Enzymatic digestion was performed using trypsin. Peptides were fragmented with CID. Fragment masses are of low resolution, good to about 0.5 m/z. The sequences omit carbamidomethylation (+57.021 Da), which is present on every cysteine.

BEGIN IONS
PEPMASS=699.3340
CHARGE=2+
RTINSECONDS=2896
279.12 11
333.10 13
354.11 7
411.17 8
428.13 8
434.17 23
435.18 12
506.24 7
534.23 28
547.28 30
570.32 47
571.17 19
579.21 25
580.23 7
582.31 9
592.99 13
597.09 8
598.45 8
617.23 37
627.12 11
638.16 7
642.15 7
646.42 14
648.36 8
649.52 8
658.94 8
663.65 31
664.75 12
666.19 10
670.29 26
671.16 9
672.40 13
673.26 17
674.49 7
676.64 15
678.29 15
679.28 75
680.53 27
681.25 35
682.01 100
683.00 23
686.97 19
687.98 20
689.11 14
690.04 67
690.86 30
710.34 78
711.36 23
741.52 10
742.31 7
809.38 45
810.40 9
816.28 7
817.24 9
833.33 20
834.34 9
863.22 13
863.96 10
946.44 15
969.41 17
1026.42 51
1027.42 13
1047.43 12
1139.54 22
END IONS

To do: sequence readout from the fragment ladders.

The neutral mass is 1396.653 Da for the 2+ precursor at m/z 699.3340.

y series from the C-terminal end, starting value H2O + H+ (19.018):
y ion 333.10: +314.08 = a gap that could be K/Q + W
y ion 434.17: +101.07 = T
y ion 547.28: +113.11 = L/I
y ion 710.34: +163.06 = Y
y ion 809.38: +99.04 = V
y ion 969.41: +160.03 = C(+57.02)
y ion 1026.42: +57.01 = G
y ion 1139.54: +113.12 = L/I
From the last y ion to the intact peptide (MH+): 258.12 = maybe E + E

These steps get as far as {258.12}LGCVYLT{314.08}, leaving the gaps open. L = Leu or Ile.

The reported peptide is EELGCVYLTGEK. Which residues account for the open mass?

258.12 Da is EE, whose residues add up to 258.085.
314.08 Da is GEK, whose residues add up to 314.159.
Whole peptide: calculated 1396.654 Da, measured 1396.653.

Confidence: secure
Peaks accounted for: 333.10: y3, 434.17: y4, 547.28: y5, 710.34: y6, 809.38: y7, 969.41: y8, 1026.42: y9, 1139.54: y10, 570.32: y10++, 354.11: b3-H2O, 411.17: b4-H2O, 670.29: b6-H2O, 833.33: b7-H2O, 946.44: b8-H2O, 1047.43: b9-H2O, 690.04: precursor-H2O++, 671.16: b6-H2O isotope, 711.36: y6 isotope, 810.40: y7 isotope, 834.34: b7-H2O isotope, 1027.42: y9 isotope